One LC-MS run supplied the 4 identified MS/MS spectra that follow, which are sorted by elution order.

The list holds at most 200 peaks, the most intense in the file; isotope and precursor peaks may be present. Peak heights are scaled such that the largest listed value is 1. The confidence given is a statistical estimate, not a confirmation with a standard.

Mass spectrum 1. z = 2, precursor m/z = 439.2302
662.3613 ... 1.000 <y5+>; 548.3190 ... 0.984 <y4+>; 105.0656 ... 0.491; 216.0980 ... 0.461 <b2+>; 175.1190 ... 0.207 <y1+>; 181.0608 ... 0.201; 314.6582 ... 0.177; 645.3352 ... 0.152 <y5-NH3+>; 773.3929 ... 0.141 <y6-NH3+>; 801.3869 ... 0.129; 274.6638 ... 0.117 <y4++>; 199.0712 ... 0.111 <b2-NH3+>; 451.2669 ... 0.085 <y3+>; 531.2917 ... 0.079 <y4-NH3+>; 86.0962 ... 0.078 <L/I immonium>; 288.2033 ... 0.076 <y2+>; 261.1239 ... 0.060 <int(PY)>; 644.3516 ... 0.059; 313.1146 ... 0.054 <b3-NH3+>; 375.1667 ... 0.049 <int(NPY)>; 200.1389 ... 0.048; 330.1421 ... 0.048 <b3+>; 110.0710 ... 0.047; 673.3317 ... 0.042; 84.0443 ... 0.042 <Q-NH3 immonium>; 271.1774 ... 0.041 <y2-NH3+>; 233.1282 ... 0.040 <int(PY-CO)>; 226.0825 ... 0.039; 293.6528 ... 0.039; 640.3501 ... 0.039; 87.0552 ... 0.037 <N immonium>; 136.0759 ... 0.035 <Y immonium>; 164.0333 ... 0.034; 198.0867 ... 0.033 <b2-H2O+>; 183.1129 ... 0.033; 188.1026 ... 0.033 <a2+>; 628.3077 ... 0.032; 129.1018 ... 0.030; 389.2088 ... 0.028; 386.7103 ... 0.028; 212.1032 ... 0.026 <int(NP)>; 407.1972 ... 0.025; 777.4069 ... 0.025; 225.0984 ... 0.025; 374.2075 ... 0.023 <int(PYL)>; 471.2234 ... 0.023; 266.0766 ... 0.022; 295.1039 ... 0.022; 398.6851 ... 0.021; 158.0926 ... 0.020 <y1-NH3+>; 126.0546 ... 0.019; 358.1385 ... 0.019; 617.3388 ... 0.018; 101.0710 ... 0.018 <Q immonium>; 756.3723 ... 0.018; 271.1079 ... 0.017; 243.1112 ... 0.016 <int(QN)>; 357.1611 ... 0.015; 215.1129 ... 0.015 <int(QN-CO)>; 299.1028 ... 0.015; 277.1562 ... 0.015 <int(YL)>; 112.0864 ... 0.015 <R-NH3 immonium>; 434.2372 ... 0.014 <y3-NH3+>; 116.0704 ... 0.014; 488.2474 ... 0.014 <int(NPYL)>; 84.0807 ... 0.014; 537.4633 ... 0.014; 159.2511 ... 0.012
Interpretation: SQNPYLR
Assignment confidence: 99%
Error: +0.5 ppm | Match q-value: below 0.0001

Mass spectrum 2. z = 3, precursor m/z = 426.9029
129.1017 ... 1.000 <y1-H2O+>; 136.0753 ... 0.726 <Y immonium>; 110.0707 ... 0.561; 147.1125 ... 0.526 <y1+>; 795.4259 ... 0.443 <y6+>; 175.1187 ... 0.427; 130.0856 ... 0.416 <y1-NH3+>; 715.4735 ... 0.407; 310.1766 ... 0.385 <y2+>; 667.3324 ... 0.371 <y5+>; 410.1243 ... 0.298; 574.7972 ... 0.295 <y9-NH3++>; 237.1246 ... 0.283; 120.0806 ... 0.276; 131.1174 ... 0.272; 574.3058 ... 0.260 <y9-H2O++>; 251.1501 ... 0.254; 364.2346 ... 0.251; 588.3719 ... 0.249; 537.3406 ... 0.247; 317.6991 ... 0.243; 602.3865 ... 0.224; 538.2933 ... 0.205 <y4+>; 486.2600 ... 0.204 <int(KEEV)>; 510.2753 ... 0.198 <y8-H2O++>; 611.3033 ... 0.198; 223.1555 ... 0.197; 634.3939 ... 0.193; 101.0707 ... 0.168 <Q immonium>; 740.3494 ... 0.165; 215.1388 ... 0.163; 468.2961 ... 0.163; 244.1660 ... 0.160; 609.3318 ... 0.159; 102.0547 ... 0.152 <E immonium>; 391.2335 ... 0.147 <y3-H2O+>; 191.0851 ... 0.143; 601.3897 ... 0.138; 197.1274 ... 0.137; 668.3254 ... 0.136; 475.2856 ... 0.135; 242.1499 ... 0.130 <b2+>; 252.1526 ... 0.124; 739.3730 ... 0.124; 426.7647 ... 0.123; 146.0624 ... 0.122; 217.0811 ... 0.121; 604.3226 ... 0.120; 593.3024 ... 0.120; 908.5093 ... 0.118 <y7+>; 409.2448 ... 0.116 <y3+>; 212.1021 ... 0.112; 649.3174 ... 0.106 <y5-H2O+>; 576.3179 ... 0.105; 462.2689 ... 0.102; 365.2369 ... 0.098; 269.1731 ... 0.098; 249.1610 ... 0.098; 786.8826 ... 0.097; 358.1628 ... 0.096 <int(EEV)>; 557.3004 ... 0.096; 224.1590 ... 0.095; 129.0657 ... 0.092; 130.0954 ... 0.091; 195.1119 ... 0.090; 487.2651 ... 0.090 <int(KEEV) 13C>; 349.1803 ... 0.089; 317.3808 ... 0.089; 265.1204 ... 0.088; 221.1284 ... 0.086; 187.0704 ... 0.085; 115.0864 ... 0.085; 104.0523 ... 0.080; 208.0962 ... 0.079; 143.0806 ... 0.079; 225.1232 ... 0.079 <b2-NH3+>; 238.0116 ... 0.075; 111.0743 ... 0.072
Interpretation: LQEIKEEVYK
Assignment confidence: 99%
Error: +0.1 ppm | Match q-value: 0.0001

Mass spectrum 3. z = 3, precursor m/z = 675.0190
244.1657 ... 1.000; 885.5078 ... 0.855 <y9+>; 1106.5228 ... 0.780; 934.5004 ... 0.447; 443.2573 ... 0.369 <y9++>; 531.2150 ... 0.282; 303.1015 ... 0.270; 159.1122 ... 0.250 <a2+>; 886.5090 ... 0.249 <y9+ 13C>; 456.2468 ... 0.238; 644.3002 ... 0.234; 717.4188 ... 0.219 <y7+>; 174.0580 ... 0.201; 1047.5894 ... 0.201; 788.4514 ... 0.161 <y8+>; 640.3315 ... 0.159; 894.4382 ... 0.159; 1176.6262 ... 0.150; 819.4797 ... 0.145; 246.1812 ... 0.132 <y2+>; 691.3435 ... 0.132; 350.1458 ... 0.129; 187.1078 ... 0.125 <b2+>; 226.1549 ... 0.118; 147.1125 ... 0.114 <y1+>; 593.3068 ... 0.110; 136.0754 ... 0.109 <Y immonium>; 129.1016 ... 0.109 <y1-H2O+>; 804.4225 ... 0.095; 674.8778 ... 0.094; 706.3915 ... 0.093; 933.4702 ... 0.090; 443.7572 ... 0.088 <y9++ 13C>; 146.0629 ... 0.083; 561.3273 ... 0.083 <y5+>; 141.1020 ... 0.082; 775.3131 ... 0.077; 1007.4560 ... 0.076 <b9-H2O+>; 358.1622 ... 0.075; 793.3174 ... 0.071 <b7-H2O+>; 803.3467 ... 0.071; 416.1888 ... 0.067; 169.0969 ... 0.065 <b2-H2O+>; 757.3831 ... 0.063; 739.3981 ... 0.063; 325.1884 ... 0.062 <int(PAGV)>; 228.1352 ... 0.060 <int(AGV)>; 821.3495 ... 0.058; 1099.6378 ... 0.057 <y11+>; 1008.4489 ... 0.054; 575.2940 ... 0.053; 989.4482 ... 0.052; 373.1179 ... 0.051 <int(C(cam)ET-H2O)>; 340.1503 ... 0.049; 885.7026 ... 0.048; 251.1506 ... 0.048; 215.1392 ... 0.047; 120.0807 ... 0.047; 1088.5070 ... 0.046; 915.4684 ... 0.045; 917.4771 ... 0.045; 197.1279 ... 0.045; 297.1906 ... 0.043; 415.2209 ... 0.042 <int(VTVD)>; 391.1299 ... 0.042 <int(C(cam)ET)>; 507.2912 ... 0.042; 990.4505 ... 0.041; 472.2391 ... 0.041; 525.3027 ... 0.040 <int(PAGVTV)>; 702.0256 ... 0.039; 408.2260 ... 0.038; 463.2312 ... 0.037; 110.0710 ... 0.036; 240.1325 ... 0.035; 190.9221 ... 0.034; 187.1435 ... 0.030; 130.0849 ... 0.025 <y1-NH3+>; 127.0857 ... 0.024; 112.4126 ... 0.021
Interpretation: SVYAC(cam)ETITIPAGVTVDVK
Assignment confidence: 90%
Error: +0.4 ppm | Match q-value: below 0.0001

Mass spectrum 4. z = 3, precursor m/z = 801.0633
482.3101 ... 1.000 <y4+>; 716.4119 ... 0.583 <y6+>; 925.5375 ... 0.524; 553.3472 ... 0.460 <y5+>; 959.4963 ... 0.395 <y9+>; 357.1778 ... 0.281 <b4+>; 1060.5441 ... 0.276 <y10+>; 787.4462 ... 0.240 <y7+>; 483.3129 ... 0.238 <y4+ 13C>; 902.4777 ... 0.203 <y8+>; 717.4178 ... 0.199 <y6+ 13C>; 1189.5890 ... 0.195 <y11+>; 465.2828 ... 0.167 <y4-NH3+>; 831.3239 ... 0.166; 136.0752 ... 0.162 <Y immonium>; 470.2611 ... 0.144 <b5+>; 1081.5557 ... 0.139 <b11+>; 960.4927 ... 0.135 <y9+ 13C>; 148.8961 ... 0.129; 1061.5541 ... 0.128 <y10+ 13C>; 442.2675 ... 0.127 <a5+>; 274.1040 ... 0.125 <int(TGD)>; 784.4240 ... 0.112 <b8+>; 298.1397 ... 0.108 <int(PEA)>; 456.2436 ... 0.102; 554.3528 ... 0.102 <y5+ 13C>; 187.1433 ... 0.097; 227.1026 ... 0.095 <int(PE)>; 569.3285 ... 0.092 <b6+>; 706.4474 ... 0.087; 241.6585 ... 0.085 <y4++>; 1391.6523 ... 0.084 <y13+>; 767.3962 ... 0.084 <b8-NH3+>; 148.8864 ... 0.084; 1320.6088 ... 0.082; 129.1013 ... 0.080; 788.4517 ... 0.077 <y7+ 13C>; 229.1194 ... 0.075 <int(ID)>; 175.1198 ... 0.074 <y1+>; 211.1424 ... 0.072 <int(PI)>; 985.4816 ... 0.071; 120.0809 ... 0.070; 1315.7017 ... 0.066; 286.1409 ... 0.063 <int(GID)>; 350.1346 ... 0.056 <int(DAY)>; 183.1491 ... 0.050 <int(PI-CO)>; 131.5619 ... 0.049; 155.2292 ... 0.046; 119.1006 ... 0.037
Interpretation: AGIDIVTNPEAMETGDAYAPPIR
Assignment confidence: 99%
Error: +2.1 ppm | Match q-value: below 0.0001

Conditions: The origin of the sample is Toxoplasma gondii ME49. Bead-bound proteins boiled in reducing buffer, partly separated on 12% Bis-Tris gel, Coomassie-stained, excised, reduced, alkylated, trypsin-digested in gel; 2 h C18 nanoLC on Orbitrap Eclipse, data-dependent HCD MS2. Experimental condition: strain: ME49; extract: in-gel tryptic digest. Peptides were produced with trypsin as the protease. Instrument of acquisition: Orbitrap Eclipse.